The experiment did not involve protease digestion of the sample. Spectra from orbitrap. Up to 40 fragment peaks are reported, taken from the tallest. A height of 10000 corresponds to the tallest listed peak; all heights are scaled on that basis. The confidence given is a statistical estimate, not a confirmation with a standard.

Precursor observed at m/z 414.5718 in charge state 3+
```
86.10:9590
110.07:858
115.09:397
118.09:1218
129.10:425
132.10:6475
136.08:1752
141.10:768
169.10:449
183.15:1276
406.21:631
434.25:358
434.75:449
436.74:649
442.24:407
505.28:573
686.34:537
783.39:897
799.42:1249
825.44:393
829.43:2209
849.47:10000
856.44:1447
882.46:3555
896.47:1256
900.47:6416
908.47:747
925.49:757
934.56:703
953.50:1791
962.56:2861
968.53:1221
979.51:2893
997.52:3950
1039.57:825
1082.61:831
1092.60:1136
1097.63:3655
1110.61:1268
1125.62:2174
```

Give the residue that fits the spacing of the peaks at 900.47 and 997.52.
The spacing comes out at 97.05. That corresponds to proline (P), residue mass 97.05.

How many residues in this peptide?
The peptide has 11 residues.

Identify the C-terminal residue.
Residue: leucine or isoleucine (L/I).

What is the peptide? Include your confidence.
APDKHHITPLL, probability 99%

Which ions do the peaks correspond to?
86.10 (immonium L/I), 110.07 (immonium H), 132.10 (y1), 141.10 (a2), 169.10 (b2), 686.34 (b6), 799.42 (b7), 882.46 (b8-H2O), 900.47 (b8), 979.51 (b9-H2O), 997.52 (b9), 1082.61 (a10), 1092.60 (b10-H2O), 1110.61 (b10)

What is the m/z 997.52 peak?
The ion at m/z 997.52 is b9, corresponding to the first 9 residues (APDKHHITP), charge 1+.

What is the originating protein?
Myotrophin (MTPN, P58546), residues 63 to 73.

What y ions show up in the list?
y1.

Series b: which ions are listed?
b2, b6, b7, b8, b9 and b10.